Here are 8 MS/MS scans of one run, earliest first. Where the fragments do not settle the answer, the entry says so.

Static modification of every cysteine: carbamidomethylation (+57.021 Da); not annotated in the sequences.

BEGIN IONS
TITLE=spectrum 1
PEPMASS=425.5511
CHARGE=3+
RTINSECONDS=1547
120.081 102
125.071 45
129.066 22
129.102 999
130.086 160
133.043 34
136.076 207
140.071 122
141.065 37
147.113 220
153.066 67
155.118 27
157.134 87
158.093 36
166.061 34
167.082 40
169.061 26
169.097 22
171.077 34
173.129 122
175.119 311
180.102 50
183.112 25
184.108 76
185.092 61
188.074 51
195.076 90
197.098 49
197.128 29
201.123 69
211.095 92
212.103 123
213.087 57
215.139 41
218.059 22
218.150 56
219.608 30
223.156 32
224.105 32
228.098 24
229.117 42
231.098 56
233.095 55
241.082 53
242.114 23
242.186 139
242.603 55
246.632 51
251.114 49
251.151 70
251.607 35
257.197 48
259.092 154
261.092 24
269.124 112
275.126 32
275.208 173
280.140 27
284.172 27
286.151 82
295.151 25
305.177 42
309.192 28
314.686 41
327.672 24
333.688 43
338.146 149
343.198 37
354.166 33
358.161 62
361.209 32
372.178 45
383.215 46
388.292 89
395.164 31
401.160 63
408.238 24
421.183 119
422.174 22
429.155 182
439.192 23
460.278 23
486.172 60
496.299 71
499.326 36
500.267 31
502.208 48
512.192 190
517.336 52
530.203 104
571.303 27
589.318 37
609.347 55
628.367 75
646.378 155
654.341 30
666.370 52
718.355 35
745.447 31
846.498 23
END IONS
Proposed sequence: QT[-18.0106]GCTVEELKK - moderate; or QTGCT[-18.0106]VEELKK - very weak
Species: Treponema denticola
Fragment matches (top candidate): 129.102 (y1-H2O), 130.086 (y1-NH3), 133.043 (Imm-C(cam)), 147.113 (y1), 184.108 (a2), 195.076 (b2-NH3), 212.103 (b2), 251.114 (b3-H2O), 257.197 (y2-H2O), 269.124 (b3), 275.208 (y2), 314.686 (y5-H2O++), 354.166 (EEL-H2O internal), 358.161 (VEE internal), 372.178 (EEL internal), 388.292 (y3), 401.160 (a4), 429.155 (b4), 499.326 (y4-H2O), 502.208 (a5), 512.192 (b5-H2O), 517.336 (y4), 530.203 (b5), 628.367 (y5-H2O), 646.378 (y5), 745.447 (y6), 846.498 (y7)

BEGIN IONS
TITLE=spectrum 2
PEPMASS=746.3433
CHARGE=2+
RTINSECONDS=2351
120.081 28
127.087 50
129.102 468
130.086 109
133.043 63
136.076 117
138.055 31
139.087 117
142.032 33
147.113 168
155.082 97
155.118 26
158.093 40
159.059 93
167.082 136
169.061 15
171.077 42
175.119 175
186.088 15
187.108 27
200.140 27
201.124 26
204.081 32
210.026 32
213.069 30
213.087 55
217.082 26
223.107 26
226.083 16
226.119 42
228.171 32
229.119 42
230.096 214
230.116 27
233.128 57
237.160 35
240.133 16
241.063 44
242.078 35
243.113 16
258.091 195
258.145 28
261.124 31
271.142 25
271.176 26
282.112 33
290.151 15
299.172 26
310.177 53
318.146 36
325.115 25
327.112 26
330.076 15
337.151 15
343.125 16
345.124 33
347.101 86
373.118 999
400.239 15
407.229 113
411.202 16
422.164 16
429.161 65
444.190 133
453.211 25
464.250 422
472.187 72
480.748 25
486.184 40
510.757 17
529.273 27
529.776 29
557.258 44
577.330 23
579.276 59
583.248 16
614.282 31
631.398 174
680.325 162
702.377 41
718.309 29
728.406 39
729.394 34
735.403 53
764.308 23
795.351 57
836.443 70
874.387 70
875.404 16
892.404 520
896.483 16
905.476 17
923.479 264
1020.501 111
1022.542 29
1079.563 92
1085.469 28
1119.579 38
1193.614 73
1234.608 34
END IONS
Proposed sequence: [+26.0157]-CADVKPDTDGPYK - strong
Mods: an acetaldehyde adduct on the N-terminus
Calculated mass: 1490.6711 Da
Explained intensity: 64%
Species: Treponema denticola
Fragment matches: 127.087 (GP-CO internal), 129.102 (y1-H2O), 130.086 (y1-NH3), 133.043 (Imm-C(cam)), 136.076 (Imm-Y), 147.113 (y1), 155.082 (GP internal), 159.059 (a1), 213.087 (PD internal), 217.082 (DT internal), 228.171 (VK internal), 230.096 (a2), 233.128 (PY-CO internal), 258.091 (b2), 261.124 (PY internal), 310.177 (y2), 318.146 (GPY internal), 345.124 (a3), 373.118 (b3), 407.229 (y3), 429.161 (PDTD internal), 444.190 (a4), 464.250 (y4), 472.187 (b4), 486.184 (PDTDG internal), 510.757 (y9++), 579.276 (y5), 583.248 (b5-NH3), 680.325 (y6), 795.351 (y7), 874.387 (y8-H2O), 892.404 (y8), 1020.501 (y9), 1085.469 (b10), 1119.579 (y10), 1234.608 (y11)

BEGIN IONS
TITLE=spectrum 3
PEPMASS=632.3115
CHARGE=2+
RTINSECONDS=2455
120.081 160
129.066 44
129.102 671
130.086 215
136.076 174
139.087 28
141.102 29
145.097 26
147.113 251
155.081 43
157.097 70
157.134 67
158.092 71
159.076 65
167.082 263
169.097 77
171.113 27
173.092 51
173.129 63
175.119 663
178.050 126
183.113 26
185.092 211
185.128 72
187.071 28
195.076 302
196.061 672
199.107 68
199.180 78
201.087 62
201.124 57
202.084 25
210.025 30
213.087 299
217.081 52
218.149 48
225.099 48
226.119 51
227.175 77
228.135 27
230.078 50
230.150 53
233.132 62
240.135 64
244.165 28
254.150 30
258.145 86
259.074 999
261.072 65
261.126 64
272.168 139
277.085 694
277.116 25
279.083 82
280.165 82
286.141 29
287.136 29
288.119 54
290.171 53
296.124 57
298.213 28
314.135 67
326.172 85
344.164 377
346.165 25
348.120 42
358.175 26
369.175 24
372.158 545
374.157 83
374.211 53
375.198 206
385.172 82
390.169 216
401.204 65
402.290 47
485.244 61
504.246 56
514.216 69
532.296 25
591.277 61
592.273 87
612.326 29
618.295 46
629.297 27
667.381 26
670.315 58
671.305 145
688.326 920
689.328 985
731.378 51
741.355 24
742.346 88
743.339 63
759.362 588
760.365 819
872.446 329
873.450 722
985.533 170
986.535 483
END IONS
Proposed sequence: EM[+15.9949]ILAPSEAER selected as M+2 - very strong
Mods: oxidation on M2
Calculated mass: 1260.6020 Da
Explained intensity: 60%
Species: Treponema denticola
Fragment matches: 158.092 (y1-NH3), 175.119 (y1), 213.087 (b2-CH4SO), 259.074 (b2-H2O), 277.085 (b2), 287.136 (y2-NH3), 288.119 (SEA internal), 296.124 (PSE-H2O internal), 298.213 (ILA internal), 314.135 (PSE internal), 326.172 (b3-CH4SO), 358.175 (y3-NH3), 372.158 (b3-H2O), 374.211 (M[+15.9949]IL internal), 375.198 (y3), 385.172 (APSE internal), 390.169 (b3), 485.244 (b4-H2O), 504.246 (y4), 514.216 (PSEAE internal), 591.277 (y5), 670.315 (y6-H2O), 671.305 (y6-NH3), 688.326 (y6), 689.328 (y6 M+1), 741.355 (y7-H2O), 759.362 (y7), 760.365 (y7 M+1), 872.446 (y8), 873.450 (y8 M+1), 985.533 (y9), 986.535 (y9 M+1)

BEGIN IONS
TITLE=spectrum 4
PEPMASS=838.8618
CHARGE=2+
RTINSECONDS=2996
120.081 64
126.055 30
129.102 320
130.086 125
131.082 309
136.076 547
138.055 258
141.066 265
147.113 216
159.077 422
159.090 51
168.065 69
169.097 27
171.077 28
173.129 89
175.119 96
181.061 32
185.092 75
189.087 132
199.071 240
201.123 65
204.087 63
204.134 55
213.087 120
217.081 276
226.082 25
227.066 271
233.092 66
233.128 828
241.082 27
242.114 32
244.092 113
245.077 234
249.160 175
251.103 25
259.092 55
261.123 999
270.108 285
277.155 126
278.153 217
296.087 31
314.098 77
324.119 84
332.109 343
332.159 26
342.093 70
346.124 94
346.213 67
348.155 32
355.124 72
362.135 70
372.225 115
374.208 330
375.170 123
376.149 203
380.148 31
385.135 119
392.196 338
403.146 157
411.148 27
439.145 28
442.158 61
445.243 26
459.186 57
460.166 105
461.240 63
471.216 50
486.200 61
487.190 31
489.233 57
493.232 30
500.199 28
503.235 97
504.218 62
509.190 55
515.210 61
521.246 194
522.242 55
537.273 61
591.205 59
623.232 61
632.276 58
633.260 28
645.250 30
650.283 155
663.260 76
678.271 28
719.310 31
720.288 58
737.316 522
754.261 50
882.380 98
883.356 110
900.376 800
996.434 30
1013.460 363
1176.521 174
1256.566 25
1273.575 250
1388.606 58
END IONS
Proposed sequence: ASEDPYIYSEENMK selected as M+1 - very strong
Mods: none
Calculated mass: 1674.7083 Da
Explained intensity: 75%
Species: Treponema denticola
Fragment matches: 129.102 (y1-H2O), 130.086 (y1-NH3), 131.082 (a2), 136.076 (Imm-Y), 141.066 (b2-H2O), 147.113 (y1), 159.077 (b2), 185.092 (DP-CO internal), 189.087 (SE-CO internal), 199.071 (SE-H2O internal), 213.087 (DP internal), 217.081 (SE internal), 226.082 (EN-H2O internal), 227.066 (ED-H2O internal), 233.092 (YS-H2O internal), 241.082 (EE-H2O internal), 244.092 (EN internal), 245.077 (ED internal), 249.160 (YI-CO internal), 251.103 (YS internal), 259.092 (EE internal), 261.123 (y2-NH3), 270.108 (b3-H2O), 277.155 (YI internal), 278.153 (y2), 314.098 (SED-H2O internal), 332.109 (SED internal), 346.124 (SEE internal), 362.135 (YSE-H2O internal), 374.208 (PYI internal), 375.170 (y3-NH3), 376.149 (DPY internal), 380.148 (YSE internal), 385.135 (b4-H2O), 392.196 (y3), 403.146 (b4), 460.166 (SEEN internal), 489.233 (DPYI internal), 493.232 (IYSE internal), 500.199 (b5), 509.190 (YSEE internal), 537.273 (PYIY internal), 632.276 (y5-H2O), 633.260 (y5-NH3), 645.250 (b6-H2O), 650.283 (y5), 663.260 (b6), 719.310 (y6-H2O), 720.288 (y6-NH3), 737.316 (y6), 883.356 (y7-NH3), 900.376 (y7), 996.434 (y8-NH3), 1013.460 (y8), 1176.521 (y9), 1273.575 (y10), 1388.606 (y11)

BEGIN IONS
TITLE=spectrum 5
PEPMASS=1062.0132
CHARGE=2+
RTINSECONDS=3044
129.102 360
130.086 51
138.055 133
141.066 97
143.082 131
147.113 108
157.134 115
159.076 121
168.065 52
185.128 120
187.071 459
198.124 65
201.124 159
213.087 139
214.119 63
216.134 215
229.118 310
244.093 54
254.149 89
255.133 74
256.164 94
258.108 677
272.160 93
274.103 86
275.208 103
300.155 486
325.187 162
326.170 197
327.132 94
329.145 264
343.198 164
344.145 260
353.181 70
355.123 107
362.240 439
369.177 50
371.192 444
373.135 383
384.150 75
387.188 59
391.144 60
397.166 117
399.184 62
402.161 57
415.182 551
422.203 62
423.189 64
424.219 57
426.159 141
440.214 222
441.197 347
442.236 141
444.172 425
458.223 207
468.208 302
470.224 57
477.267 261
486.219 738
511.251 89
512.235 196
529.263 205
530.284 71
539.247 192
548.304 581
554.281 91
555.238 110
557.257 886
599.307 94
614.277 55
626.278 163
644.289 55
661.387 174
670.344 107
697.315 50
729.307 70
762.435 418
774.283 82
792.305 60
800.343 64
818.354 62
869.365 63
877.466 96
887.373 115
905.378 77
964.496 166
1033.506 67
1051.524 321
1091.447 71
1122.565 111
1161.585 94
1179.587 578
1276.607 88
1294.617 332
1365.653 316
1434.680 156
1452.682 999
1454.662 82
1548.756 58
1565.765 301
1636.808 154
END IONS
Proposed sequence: ADLDAAISADGASSDTIADSKK selected as M+1 - very strong
Mods: none
Calculated mass: 2121.0073 Da
Explained intensity: 71%
Species: Treponema denticola
Fragment matches: 129.102 (y1-H2O), 130.086 (y1-NH3), 143.082 (AA internal), 147.113 (y1), 157.134 (AI-CO internal), 159.076 (a2), 185.128 (AI internal), 187.071 (b2), 198.124 (SK-H2O internal), 201.124 (IS internal), 216.134 (SK internal), 229.118 (DL internal), 244.093 (ADG internal), 256.164 (AAI internal), 258.108 (DAA internal), 272.160 (a3), 274.103 (SAD internal), 275.208 (y2), 300.155 (b3), 343.198 (AAIS internal), 344.145 (DLD internal), 362.240 (y3), 371.192 (LDAA internal), 387.188 (a4), 391.144 (SSDT internal), 415.182 (b4), 458.223 (a5), 468.208 (b5-H2O), 477.267 (y4), 486.219 (b5), 529.263 (a6), 539.247 (b6-H2O), 548.304 (y5), 557.257 (b6), 661.387 (y6), 670.344 (b7), 762.435 (y7), 877.466 (y8), 964.496 (y9), 1051.524 (y10), 1122.565 (y11), 1161.585 (y12-H2O), 1179.587 (y12), 1276.607 (y13-H2O), 1294.617 (y13), 1365.653 (y14), 1434.680 (y15-H2O), 1452.682 (y15), 1565.765 (y16), 1636.808 (y17)

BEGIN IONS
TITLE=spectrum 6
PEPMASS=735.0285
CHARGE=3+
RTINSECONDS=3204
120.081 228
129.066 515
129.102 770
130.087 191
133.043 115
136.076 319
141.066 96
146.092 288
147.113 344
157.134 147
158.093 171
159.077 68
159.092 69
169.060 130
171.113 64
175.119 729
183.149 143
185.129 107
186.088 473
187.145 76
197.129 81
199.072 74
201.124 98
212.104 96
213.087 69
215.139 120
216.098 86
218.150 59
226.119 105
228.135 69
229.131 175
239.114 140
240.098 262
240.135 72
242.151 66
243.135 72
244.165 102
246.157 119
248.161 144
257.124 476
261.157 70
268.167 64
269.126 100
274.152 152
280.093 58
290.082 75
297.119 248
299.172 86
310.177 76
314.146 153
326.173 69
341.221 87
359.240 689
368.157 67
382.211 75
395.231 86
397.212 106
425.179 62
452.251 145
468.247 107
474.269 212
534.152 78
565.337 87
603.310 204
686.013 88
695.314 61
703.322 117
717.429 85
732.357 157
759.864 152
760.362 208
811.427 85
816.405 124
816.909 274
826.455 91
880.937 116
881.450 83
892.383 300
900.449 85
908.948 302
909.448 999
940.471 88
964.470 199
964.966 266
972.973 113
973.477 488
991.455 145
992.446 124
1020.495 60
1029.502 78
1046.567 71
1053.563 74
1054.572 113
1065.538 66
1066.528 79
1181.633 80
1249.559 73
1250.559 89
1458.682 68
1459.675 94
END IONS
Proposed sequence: AGQQGQLLREEVCEEDIAR selected as M+2 - very strong
Mods: only the fixed ones
Calculated mass: 2200.0542 Da
Explained intensity: 49%
Species: Treponema denticola
Fragment matches: 129.066 (b2), 133.043 (Imm-C(cam)), 158.093 (y1-NH3), 175.119 (y1), 229.131 (a3), 239.114 (b3-H2O), 240.098 (b3-NH3), 246.157 (y2), 257.124 (b3), 299.172 (GQL internal), 314.146 (GQQ internal), 359.240 (y3), 368.157 (b4-NH3), 425.179 (b5-NH3), 474.269 (y4), 534.152 (CEED internal), 603.310 (y5), 703.322 (y11++), 732.357 (y6), 759.864 (y12++), 760.362 (y12++ M+1), 816.405 (y13++), 816.909 (y13++ M+1), 892.383 (y7), 908.948 (y15++), 909.448 (y15++ M+1), 964.470 (y16-NH3++), 964.966 (y16-NH3++ M+1), 972.973 (y16++), 973.477 (y16++ M+1), 991.455 (y8)

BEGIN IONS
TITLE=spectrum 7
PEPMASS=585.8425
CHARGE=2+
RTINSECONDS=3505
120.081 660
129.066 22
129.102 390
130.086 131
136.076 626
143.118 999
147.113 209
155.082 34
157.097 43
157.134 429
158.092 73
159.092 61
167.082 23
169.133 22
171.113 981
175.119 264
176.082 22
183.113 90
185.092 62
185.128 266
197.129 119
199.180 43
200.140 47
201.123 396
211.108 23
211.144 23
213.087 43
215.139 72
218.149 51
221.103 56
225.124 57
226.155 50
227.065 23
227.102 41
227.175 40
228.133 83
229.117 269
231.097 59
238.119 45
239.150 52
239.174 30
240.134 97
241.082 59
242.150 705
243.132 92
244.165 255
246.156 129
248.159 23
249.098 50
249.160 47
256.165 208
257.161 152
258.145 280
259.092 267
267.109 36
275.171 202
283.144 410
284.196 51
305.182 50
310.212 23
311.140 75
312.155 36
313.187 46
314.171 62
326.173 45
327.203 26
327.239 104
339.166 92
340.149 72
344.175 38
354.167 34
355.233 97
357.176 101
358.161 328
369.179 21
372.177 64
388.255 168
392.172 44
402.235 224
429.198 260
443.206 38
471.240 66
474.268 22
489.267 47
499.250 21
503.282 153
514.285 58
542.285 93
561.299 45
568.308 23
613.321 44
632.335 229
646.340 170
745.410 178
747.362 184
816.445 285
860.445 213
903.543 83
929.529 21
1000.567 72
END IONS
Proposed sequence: AVAIAVE[+14.0157]DIQK - strong
Mods: methylation on E7
Calculated mass: 1169.6656 Da
Explained intensity: 46%
Species: Treponema denticola
Fragment matches: 129.102 (y1-H2O), 130.086 (y1-NH3), 143.118 (a2), 147.113 (y1), 171.113 (b2), 242.150 (b3), 256.165 (AIA internal), 257.161 (y2-H2O), 258.145 (y2-NH3), 275.171 (y2), 284.196 (VAI internal), 314.171 (AVE[+14.0157] internal), 327.239 (a4), 340.149 (VE[+14.0157]D-H2O internal), 354.167 (E[+14.0157]DI-H2O internal), 355.233 (b4), 357.176 (DIQ internal), 358.161 (VE[+14.0157]D internal), 372.177 (E[+14.0157]DI internal), 388.255 (y3), 429.198 (AVE[+14.0157]D internal), 503.282 (y4), 646.340 (y5), 745.410 (y6), 816.445 (y7), 929.529 (y8), 1000.567 (y9)

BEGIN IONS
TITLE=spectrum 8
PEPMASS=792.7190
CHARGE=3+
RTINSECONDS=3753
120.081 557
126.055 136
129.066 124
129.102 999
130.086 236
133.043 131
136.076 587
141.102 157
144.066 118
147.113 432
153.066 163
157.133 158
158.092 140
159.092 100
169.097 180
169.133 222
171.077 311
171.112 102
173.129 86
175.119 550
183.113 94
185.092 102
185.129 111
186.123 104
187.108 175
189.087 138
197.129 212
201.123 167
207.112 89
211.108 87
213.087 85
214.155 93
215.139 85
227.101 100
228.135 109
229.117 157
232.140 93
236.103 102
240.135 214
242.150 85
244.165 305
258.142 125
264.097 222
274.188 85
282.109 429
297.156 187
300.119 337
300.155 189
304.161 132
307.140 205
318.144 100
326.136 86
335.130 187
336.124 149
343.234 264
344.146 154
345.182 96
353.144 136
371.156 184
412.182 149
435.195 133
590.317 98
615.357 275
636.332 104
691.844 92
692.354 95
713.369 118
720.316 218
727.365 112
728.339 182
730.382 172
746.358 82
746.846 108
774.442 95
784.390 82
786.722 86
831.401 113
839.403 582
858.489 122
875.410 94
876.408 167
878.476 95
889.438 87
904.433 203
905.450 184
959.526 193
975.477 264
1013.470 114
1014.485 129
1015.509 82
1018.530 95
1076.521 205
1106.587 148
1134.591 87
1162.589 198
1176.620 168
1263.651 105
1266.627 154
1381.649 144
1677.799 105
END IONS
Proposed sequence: FPDREFLISGHTALAGTEEER selected as M+1 - strong
Mods: none
Calculated mass: 2374.1553 Da
Explained intensity: 18%
Species: Treponema denticola
Fragment matches: 120.081 (Imm-F), 158.092 (y1-NH3), 175.119 (y1), 304.161 (y2), 691.844 (b12-H2O++), 720.316 (y6), 727.365 (b13-H2O++), 784.390 (b14-NH3++), 786.722 (parent-NH3+++), 904.433 (y8), 905.450 (b7), 975.477 (y9), 1018.530 (b8), 1076.521 (y10), 1134.591 (a10), 1162.589 (b10)

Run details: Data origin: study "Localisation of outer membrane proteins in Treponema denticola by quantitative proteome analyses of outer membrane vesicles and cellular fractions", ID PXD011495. The sample was sourced from Treponema denticola ATCC 35405. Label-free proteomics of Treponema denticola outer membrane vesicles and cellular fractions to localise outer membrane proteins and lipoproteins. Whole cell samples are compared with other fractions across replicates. Experimental condition: strain: ATCC 35405. Peptides were generated by digestion with trypsin. Spectrometer: Q Exactive.